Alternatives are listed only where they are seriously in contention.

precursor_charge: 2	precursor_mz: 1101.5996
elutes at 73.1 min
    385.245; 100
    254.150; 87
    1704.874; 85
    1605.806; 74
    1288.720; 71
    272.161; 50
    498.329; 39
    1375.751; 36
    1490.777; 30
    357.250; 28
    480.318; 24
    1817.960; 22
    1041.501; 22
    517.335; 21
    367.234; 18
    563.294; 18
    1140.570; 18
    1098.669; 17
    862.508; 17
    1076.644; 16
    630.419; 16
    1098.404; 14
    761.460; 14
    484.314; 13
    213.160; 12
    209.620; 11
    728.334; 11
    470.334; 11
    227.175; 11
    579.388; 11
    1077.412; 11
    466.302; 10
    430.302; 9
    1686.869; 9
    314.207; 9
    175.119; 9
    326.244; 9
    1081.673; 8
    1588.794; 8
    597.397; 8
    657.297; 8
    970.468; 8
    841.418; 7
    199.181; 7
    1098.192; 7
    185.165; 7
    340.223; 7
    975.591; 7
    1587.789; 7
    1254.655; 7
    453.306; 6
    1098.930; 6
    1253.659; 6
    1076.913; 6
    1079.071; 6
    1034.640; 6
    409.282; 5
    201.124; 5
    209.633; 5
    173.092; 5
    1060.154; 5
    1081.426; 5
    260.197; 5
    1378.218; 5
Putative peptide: ATVLIVDDSPDTLTMLSGLLK
P(correct): 0.99
Modifications: none; Chemical formula: C97H168N22O33S; Theoretical neutral mass: 2201.1865 Da; Matched intensity: 77%; Cleavages seen: 16 of 20; Protein match: histidine kinase (slr2099, P73927); Organism: Synechocystis sp.; Measured neutral mass: 2201.185 Da
Assigned peaks:
mz,ion
173.092,b2+
185.165,internal VL-CO
199.181,internal LI-CO
201.124,internal TV
213.160,internal VL
227.175,internal LI
254.150,b3-H2O+
260.197,y2+
272.161,b3+
314.207,internal TVL
326.244,internal VLI
357.250,a4+
367.234,b4-H2O+
385.245,b4+
430.302,y4+
470.334,a5+
480.318,b5-H2O+
498.329,b5+
517.335,y5+
579.388,b6-H2O+
597.397,b6+
630.419,y6+
761.460,y7+
862.508,y8+
975.591,y9+
1076.644,y10+
1288.720,y12+
1375.751,y13+
1490.777,y14+
1587.789,y15-H2O+
1588.794,y15-H2O+ 13C
1605.806,y15+
1686.869,y16-H2O+
1704.874,y16+
1817.960,y17+

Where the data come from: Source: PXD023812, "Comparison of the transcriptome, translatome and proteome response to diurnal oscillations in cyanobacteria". This sample is of Synechocystis sp. PCC 6803 substr. GT-I origin. Sample details: strain: PCC 6803 substrain GT-I; material: cells; medium: BG-11; setting: turbidostat photobioreactor, artificial day-night light regime, 7% CO2. Protease: trypsin. How were the spectra acquired? On Q Exactive HF, using HCD.